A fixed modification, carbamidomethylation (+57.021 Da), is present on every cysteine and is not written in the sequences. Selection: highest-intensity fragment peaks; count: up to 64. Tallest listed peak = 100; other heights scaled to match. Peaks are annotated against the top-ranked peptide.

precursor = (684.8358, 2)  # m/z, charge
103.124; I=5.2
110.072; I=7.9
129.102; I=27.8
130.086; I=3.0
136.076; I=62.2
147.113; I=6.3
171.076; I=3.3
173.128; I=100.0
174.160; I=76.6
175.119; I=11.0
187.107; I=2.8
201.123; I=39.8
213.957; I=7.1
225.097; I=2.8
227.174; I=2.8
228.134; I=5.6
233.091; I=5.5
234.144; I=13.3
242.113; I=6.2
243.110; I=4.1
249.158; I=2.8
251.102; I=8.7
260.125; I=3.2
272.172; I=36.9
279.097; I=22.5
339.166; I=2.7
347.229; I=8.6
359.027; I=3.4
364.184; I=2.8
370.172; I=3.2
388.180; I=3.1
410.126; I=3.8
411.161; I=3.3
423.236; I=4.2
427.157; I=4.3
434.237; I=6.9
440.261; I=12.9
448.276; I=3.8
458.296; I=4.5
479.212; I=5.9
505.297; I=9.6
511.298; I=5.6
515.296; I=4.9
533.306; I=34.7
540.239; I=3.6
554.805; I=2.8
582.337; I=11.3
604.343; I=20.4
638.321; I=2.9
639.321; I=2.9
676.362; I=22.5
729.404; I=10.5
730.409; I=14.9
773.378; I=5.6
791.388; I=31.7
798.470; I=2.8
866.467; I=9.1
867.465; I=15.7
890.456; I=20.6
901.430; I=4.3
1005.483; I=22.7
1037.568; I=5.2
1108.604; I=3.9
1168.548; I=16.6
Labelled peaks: 147.113 y1 +K; 234.144 y2 +S; 347.229 y3 +I; 448.276 y4 +T; 505.297 y5 +G; 676.362 y7 +GN; 791.388 y8 +D; 890.456 y9 +V; 1005.483 y10 +D; 1168.548 y11 +Y; 201.123 b2 +SL; 364.184 b3 +Y; 479.212 b4 +D; 129.102 y1-H2O; 130.086 y1-NH3; 773.378 y8-H2O; 173.128 a2; 251.102 int(YD-CO); 279.097 int(YD); 136.076 Y immonium
Leading candidate: SLYDVDGNGTISK - 99%
Mods: none | Theoretical neutral mass: 1367.6569 Da | Precursor error: +0.1 ppm | Intensity explained: 53% | Cleavages seen: 10 of 12 | Measured neutral mass: 1367.657 Da | Specificity: one end was not made by the enzyme | Order taken from the database: S1-L2, G7-N8

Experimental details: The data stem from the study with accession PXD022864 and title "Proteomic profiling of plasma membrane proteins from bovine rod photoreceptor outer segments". The study covers Bos taurus and Mus musculus. Proteins digested with trypsin/LysC on paramagnetic beads; retinal sections dissolved in SDS/Tris; C18 trap and HSS T3 column, 90 min gradient; Q Exactive HF DDA, positive mode. Sample details: material: retina serial section; section number: 4. The sample was digested using trypsin. Fragmentation by HCD; spectra measured on Q Exactive HF.